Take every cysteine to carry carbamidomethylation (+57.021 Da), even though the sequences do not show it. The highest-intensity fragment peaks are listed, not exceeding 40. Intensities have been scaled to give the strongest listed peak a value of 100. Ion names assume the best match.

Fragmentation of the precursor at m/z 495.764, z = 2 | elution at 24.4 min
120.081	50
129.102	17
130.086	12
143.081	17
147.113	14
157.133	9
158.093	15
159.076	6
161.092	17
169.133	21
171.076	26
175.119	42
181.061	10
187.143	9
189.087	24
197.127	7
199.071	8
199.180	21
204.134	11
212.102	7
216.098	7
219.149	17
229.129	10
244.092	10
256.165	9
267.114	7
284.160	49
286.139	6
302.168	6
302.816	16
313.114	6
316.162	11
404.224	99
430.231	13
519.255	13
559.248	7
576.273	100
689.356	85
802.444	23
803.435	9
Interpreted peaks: 175.119 is y1, 404.224 is y4, 519.255 is y5, 576.273 is y6, 689.356 is y7, 802.444 is y8, 189.087 is b2, 302.168 is b3, 158.093 is y1-17, 229.129 is y2-17, 316.162 is y3-17, 559.248 is y6-17, 171.076 is b2-18, 284.160 is b3-18, 161.092 is a2, 159.076 is AS internal, 244.092 is GDA internal, 286.139 is IGD internal
Candidate peptides:
1. STIIGDASAR	very high, 99%
PTMs: none | Molecular formula: C40H71N13O16 | Theoretical neutral mass: 989.5142 Da | Bond coverage: 6 of 9 | Protein match: Arginine--tRNA ligase (argS, B4ETN5) | Residues: 135-144 | Taxon: Proteus mirabilis | Measured neutral mass: 989.513 Da

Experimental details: Species listed for the study: Candida albicans and Proteus mirabilis HI4320. Sample conditions: strain: HI4320; medium: KBM cell culture medium; treatment: none (unconditioned medium); time: 5 h. Digestion was done with trypsin. The data come from Q Exactive HF.